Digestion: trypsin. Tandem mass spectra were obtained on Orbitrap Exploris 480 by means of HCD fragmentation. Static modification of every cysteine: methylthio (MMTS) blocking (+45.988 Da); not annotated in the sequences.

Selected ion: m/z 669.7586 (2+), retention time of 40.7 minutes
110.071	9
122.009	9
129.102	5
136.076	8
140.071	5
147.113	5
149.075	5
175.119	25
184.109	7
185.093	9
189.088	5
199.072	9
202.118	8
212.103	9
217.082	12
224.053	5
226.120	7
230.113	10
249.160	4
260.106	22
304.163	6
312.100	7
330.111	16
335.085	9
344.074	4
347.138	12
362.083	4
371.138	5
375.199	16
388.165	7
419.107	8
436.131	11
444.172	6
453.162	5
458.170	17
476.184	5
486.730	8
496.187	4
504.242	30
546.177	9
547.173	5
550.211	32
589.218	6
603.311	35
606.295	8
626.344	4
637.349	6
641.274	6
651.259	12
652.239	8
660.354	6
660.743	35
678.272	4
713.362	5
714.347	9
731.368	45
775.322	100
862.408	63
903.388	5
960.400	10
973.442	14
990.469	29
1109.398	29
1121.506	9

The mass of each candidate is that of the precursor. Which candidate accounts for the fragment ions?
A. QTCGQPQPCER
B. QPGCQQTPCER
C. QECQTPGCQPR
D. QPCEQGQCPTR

A
b and y ions matched: 12 for A, 6 for B, 1 for C and 2 for D.

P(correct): 99%
Fragment ions: {"y1": 175.119, "y2": 304.163, "y3": 453.162, "y4": 550.211, "y5": 678.272, "y6": 775.322, "y6 2+": 388.165, "y7": 903.388, "y8": 960.400, "y9": 1109.398, "b2": 230.113, "b4": 436.131, "b2-H2O": 212.103, "b3-NH3": 362.083, "b4-NH3": 419.107, "b5-H2O": 546.177, "a2": 202.118, "prec-H2O 2+": 660.743, "internal CGQ": 335.085}
Probable second peptide in the scan: ESMQMQVEAER (2+), giving b2 217.082, y3 375.199, b4 476.184, y4 504.242, y5 603.311, y6 731.368, y7 862.408, y8 990.469, y9 1121.506